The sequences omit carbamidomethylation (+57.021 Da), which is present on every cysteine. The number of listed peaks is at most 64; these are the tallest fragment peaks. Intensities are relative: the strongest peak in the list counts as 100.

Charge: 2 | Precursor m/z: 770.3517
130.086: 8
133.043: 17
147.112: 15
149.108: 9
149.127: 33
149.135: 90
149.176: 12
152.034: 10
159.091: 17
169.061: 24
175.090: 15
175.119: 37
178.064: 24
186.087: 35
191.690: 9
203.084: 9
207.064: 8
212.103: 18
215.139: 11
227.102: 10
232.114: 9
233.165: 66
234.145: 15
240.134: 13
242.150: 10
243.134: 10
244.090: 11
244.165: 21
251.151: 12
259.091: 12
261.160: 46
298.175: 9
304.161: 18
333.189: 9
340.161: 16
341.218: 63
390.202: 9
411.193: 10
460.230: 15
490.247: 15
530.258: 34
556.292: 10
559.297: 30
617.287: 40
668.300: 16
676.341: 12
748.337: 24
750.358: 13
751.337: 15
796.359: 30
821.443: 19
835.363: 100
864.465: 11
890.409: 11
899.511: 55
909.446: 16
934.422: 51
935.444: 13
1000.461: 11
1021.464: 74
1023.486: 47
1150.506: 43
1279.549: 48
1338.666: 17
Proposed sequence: FLEESVSMSPEER
Reliability: firm
Elemental formula: C65H102N16O25S
Monoisotopic mass: 1538.6923 Da
Error: -2.2 ppm
Share of listed intensity explained: 38%
Backbone bonds with an ion: 10 of 12
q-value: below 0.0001
From protein: Ubiquitin carboxyl-terminal hydrolase isozyme L3 (UCHL3, P15374)
Location: 122-134
Observed mass: 1538.689 Da
Residues the ladder does not order: F1-L2, P10-E11
Assignments: 175.119 [y1], 233.165 [a2], 261.160 [b2], 304.161 [y2], 390.202 [b3], 530.258 [y4], 617.287 [y5], 748.337 [y6], 835.363 [y7], 934.422 [y8], 1021.464 [y9], 1150.506 [y10], 1279.549 [y11]
Probably co-isolated: AMTTLNIQYGDSAR (2+, m/z 770.87): 203.084 [b2], 333.189 [y3], 668.300 [y6], 796.359 [y7], 909.446 [y8], 1023.486 [y9], 1338.666 [y12]

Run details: Sample species: Homo sapiens. Recorded for this sample: material: retinal pigment epithelium, organelle-enriched fraction; clinical group: no AMD (Minnesota Grading System stage 1). Proteins were subjected to digestion with trypsin. Instrument = Orbitrap Fusion Lumos.